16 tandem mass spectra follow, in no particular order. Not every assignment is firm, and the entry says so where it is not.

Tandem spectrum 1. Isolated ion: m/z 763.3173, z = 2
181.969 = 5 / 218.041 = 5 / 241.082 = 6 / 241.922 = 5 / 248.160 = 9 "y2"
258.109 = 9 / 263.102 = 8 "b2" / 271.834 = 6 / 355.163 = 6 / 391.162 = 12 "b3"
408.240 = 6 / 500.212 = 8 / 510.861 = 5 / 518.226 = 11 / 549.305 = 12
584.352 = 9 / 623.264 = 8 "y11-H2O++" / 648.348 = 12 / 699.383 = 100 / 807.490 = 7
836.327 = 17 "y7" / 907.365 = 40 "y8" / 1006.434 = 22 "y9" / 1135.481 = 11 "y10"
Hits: {"FDQEVADENDDTK": 0.99}
Mods: none
Bond coverage: 6 of 12
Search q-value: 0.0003
From protein: Phosphatidylinositol 4-kinase STT4 (STT4, P37297)
Neutral mass: 1524.620 Da

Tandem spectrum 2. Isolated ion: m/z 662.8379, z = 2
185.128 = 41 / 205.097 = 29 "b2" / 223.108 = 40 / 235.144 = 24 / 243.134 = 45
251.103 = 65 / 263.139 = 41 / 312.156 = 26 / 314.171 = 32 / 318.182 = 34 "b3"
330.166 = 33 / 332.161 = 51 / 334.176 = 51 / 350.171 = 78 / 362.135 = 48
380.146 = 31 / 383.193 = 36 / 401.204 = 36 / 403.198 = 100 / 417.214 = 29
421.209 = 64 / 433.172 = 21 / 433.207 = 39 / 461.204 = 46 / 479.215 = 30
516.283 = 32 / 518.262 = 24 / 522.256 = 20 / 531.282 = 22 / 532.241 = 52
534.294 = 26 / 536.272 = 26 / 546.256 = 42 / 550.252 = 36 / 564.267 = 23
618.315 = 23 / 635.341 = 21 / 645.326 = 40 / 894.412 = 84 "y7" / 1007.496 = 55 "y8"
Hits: {"GFLLGNENFWK": 0.90}
Mods: none
Bond coverage: 3 of 10
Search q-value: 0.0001
From protein: ARF guanine-nucleotide exchange factor 2 (GEA2, P39993)
Neutral mass: 1323.661 Da

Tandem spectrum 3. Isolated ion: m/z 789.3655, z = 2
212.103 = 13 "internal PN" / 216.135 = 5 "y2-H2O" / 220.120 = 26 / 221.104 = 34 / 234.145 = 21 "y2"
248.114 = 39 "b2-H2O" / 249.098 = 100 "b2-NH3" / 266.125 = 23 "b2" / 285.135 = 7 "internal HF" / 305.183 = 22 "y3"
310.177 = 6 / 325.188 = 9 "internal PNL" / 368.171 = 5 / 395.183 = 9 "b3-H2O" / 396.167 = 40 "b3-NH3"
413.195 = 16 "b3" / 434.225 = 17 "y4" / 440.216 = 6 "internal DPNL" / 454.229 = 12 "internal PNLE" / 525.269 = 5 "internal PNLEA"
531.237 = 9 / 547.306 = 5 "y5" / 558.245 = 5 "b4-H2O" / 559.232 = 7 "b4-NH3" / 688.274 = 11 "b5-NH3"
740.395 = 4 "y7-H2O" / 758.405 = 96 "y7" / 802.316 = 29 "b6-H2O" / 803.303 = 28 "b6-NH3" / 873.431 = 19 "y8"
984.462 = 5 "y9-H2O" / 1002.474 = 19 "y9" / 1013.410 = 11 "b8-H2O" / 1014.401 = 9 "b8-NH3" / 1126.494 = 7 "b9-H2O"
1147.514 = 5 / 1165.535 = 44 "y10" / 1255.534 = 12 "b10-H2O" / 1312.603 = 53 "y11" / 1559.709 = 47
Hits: {"QHFYEDPNLEASK": 0.99}
Mods: none
Bond coverage: 9 of 12
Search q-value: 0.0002
From protein: Midasin (MDN1, Q12019)
Neutral mass: 1576.716 Da

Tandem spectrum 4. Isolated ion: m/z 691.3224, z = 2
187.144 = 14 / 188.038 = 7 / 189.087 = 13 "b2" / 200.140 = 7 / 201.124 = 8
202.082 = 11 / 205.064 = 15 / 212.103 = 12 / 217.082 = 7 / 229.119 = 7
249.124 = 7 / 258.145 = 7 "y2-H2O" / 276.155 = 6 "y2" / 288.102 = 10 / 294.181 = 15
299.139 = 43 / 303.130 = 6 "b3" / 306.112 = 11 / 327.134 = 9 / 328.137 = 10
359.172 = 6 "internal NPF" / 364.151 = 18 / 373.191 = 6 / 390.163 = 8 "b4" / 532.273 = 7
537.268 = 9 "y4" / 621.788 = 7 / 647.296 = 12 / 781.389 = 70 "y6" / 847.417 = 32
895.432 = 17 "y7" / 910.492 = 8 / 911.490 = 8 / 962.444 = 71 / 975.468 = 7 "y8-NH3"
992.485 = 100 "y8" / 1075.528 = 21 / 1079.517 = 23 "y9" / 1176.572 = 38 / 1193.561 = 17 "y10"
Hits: {"STNSPNPFNFEK": 0.99}
Mods: none
Bond coverage: 7 of 11
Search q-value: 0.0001
From protein: Protein DSF2 (DSF2, P38213)
Neutral mass: 1380.630 Da

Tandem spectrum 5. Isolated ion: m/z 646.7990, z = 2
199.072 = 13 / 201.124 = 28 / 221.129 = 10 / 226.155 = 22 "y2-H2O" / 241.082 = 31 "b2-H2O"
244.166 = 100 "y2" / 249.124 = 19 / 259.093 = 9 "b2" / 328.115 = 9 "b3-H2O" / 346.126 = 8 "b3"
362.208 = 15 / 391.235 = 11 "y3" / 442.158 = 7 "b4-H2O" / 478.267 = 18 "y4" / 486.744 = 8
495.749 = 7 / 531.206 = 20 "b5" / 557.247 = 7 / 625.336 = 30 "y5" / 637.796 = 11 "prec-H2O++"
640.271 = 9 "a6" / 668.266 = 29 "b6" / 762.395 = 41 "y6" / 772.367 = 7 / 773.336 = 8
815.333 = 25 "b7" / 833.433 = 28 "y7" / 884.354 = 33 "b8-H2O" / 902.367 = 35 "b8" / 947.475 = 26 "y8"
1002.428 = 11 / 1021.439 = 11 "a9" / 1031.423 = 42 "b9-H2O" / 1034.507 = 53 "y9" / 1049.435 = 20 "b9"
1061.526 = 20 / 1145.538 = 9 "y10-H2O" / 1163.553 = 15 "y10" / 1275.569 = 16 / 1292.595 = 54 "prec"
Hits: {"(ac)-SESNAHFSFPK": 0.99}
Mods: acetylation on the N-terminus
Bond coverage: 9 of 10
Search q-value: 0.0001
From protein: Isoleucine--tRNA ligase, cytoplasmic (ILS1, P09436)
Neutral mass: 1291.583 Da

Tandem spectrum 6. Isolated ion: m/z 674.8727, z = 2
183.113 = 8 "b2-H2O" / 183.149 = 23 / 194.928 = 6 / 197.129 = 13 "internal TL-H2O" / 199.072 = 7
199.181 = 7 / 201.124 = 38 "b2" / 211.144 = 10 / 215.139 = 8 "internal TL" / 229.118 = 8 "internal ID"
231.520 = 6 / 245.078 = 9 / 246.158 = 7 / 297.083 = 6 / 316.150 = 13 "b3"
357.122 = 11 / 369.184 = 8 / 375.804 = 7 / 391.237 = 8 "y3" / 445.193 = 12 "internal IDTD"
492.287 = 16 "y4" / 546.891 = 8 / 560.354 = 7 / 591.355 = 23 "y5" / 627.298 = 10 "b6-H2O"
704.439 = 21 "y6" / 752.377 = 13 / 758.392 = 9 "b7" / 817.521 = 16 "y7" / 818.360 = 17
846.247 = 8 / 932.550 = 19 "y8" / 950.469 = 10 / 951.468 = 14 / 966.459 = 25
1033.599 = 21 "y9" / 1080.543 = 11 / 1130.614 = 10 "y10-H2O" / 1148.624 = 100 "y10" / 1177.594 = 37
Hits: {"SIDTDLIVTLMK": 0.99}
Mods: none
Bond coverage: 8 of 11
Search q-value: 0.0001
From protein: Putative ATP-dependent RNA helicase YLR419W (YLR419W, Q06698)
Neutral mass: 1347.731 Da

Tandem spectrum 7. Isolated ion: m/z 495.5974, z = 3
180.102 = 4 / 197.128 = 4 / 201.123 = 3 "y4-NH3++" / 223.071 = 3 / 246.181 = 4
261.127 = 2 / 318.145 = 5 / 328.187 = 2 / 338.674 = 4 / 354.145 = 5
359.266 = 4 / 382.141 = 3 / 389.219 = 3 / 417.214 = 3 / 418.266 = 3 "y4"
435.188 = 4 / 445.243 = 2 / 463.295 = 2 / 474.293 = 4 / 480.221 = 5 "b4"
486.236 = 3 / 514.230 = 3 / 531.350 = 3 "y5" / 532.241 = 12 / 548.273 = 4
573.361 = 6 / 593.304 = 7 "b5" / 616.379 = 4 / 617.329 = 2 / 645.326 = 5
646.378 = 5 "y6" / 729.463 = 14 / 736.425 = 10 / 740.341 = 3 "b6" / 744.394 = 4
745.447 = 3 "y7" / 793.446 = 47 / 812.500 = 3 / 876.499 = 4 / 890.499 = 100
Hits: {"NLHDIM(ox)VDLSALK": 0.90}
Mods: oxidation on M6
Bond coverage: 6 of 12
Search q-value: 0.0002
From protein: Ribosome biogenesis protein RPF2 (RPF2, P36160)
Neutral mass: 1483.770 Da

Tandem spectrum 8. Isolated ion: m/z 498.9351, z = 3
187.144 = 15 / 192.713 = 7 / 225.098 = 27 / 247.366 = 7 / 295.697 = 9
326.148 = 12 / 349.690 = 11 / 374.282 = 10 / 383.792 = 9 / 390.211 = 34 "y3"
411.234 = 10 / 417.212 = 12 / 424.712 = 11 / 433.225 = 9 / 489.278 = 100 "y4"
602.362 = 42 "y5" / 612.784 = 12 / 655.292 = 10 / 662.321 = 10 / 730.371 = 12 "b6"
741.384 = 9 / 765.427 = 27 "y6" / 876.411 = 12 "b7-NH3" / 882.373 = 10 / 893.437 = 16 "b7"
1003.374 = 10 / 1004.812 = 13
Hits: {"KKEESQYIVSQR": 0.90}
Mods: none
Bond coverage: 4 of 11
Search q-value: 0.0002
From protein: Protein CMS1 (CMS1, Q07897)
Neutral mass: 1493.783 Da

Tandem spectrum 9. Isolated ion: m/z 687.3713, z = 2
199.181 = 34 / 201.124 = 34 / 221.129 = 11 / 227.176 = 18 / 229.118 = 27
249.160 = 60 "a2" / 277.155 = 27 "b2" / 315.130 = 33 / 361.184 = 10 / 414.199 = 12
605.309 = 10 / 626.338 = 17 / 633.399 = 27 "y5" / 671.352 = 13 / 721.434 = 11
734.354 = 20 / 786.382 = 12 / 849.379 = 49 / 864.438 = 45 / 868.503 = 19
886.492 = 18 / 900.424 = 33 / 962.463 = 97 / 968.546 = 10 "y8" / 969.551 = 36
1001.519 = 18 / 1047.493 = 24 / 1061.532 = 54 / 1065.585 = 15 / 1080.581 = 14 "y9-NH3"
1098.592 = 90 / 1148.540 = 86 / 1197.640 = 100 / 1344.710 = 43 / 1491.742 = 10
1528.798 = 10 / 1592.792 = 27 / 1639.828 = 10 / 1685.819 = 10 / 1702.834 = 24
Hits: {"YLETFSPYLLK": 0.90}
Mods: none
Bond coverage: 3 of 10
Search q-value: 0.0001
From protein: Importin subunit beta-1 (KAP95, Q06142)
Neutral mass: 1372.728 Da

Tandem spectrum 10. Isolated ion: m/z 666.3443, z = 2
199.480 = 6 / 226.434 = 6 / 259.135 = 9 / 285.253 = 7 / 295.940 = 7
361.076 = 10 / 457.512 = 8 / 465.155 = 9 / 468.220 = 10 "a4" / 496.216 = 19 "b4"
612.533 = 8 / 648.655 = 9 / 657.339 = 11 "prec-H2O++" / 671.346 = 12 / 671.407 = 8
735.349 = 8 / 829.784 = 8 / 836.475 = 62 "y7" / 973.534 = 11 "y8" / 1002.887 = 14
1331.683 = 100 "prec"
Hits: {"DKDHPNTLHVR": 0.60, "something unlisted": 0.40}
Neutral mass: 1330.674 Da

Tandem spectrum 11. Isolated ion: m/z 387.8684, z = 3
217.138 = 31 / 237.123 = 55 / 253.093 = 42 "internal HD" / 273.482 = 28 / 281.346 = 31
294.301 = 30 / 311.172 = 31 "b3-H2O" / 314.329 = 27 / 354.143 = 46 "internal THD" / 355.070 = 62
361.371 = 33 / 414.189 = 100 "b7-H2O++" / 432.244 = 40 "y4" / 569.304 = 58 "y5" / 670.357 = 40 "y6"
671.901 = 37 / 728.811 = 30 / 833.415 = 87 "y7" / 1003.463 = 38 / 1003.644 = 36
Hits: {"QTVYTHDAVK": 0.90}
Mods: none
Bond coverage: 4 of 9
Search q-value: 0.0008
From protein: Metal homeostasis factor ATX2 (ATX2, Q12067)
Neutral mass: 1160.583 Da

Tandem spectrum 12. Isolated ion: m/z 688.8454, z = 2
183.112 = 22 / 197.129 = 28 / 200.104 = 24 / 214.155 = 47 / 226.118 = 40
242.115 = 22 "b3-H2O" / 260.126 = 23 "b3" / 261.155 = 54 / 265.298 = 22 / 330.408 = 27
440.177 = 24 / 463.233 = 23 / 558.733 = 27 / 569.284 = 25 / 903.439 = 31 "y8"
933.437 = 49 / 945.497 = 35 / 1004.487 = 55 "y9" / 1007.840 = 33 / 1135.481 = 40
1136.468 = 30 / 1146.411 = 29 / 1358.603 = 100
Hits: {"TGTLTSNHMTVSK": 0.90}
Mods: none
Bond coverage: 3 of 12
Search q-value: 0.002
From protein: Calcium-transporting ATPase 1 (PMR1, P13586)
Neutral mass: 1375.676 Da

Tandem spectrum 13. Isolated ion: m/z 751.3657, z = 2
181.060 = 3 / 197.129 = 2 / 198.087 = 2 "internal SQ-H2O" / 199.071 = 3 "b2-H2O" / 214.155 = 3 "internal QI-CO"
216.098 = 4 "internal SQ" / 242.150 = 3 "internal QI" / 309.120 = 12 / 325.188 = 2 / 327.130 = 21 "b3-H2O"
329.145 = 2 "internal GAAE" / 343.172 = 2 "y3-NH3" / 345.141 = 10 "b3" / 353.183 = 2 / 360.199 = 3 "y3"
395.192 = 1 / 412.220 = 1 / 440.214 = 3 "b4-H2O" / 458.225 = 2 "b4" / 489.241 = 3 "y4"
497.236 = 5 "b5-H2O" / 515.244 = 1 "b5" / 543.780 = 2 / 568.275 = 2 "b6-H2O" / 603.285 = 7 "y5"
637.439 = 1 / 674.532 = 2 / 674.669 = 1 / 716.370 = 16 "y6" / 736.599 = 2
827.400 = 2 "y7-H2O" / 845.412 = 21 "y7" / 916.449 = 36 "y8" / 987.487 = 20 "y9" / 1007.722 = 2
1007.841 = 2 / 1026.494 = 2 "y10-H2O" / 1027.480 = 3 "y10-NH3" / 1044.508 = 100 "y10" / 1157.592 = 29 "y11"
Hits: {"ESQIGAAELNENAR": 0.99}
Mods: none
Bond coverage: 9 of 13
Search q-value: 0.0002
From protein: Transcription regulatory protein SNF12 (SNF12, P53628)
Neutral mass: 1500.717 Da

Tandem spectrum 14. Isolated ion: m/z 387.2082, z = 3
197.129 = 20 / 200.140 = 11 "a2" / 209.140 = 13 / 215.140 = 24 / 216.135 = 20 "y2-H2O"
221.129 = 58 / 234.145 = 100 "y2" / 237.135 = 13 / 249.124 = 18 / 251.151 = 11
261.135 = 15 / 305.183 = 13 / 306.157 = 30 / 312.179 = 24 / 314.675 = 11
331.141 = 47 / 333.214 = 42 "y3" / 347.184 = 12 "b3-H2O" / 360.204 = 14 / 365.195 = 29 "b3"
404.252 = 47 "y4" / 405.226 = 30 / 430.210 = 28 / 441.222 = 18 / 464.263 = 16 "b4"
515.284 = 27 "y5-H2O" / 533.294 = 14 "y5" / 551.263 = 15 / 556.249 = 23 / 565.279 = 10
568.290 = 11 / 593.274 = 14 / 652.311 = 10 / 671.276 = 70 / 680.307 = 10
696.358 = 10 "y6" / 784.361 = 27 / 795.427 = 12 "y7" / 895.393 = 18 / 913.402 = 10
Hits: {"NIHVYEAVSK": 0.99}
Mods: none
Bond coverage: 6 of 9
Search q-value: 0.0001
From protein: Acetyl-CoA carboxylase (ACC1, Q00955)
Neutral mass: 1158.603 Da

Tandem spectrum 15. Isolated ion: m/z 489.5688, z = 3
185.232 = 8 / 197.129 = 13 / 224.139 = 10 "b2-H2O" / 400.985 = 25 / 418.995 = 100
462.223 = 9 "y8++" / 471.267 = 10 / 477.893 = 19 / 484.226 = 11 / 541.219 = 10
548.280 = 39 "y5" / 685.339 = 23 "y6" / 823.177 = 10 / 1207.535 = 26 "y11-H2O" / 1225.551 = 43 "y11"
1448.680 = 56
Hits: {"QLGMNHTHSAQSR": 0.90}
Mods: none
Bond coverage: 4 of 12
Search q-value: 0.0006
From protein: Clustered mitochondria protein 1 (CLU1, Q03690)
Neutral mass: 1465.685 Da

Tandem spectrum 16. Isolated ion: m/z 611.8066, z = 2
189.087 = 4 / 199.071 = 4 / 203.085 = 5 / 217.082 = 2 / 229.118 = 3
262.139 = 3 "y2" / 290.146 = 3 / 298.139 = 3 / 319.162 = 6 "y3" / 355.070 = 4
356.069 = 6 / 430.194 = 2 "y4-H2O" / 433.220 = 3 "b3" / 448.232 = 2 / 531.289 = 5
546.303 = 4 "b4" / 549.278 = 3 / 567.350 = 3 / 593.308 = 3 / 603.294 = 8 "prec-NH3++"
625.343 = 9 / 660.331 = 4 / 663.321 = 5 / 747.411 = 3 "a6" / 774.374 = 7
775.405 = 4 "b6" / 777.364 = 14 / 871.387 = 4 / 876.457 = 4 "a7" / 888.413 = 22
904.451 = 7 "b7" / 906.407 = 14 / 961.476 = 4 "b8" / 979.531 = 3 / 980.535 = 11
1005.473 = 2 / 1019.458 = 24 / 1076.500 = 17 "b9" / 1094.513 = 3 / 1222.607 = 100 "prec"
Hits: {"RFEITQEGDK": 0.99}
Mods: none
Bond coverage: 6 of 9
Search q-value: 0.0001
From protein: Uncharacterized protein YFR016C (YFR016C, P43597)
Neutral mass: 1221.599 Da

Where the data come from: Taxon: Saccharomyces cerevisiae. Peptides were generated by digestion with trypsin. Instrument used: Orbitrap Fusion Lumos. These are deconvoluted peaks, so an ion of higher charge, the precursor included, can appear at its 1+ m/z.